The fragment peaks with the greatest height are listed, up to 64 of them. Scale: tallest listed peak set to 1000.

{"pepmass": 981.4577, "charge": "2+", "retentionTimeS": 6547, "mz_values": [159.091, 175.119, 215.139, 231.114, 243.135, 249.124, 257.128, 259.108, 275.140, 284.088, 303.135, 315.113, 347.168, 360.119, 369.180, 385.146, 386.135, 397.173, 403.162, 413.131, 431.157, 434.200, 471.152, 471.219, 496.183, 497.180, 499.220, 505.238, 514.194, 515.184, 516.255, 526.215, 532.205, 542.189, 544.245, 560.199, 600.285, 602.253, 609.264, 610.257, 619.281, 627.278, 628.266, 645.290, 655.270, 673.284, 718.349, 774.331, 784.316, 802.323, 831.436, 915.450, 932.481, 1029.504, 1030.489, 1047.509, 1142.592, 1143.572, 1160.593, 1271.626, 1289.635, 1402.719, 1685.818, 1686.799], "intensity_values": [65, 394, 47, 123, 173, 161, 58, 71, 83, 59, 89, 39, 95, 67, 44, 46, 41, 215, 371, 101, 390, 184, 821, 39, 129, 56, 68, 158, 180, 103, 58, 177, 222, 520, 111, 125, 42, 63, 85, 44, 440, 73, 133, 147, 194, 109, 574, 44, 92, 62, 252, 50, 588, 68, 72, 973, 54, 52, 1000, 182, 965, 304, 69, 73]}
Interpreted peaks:
- 175.119: y1
- 215.139: int. TI
- 243.135: int. LE
- 249.124: a2
- 259.108: b2-H2O
- 284.088: int. N[Ammonia-loss]DA
- 347.168: y3
- 360.119: int. FN[Ammonia-loss]D
- 397.173: int. N[Ammonia-loss]DAL
- 431.157: int. FN[Ammonia-loss]DA
- 434.200: y4
- 471.152: b4-H2O
- 505.238: y5
- 532.205: a5
- 542.189: b5-H2O
- 560.199: b5
- 602.253: y6-NH3
- 619.281: y6
- 645.290: a6
- 655.270: b6-H2O
- 673.284: b6
- 718.349: y7
- 774.331: a7
- 784.316: b7-H2O
- 802.323: b7
- 831.436: y8
- 915.450: y9-NH3
- 932.481: y9
- 1029.504: y10-H2O
- 1030.489: y10-NH3
- 1047.509: y10
- 1142.592: y11-H2O
- 1143.572: y11-NH3
- 1160.593: y11
- 1271.626: y12-H2O
- 1289.635: y12
- 1402.719: y13
Assignment: EFN[Ammonia-loss]DALELDTIVNASGDR
Reliability: moderate, 75%
Alternative assignments: none close
Measured neutral mass: 1960.901 Da

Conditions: Organism(s): Bombyx mori. Digestion protease: trypsin. Fragmentation by HCD; spectra measured on Orbitrap Exploris 480.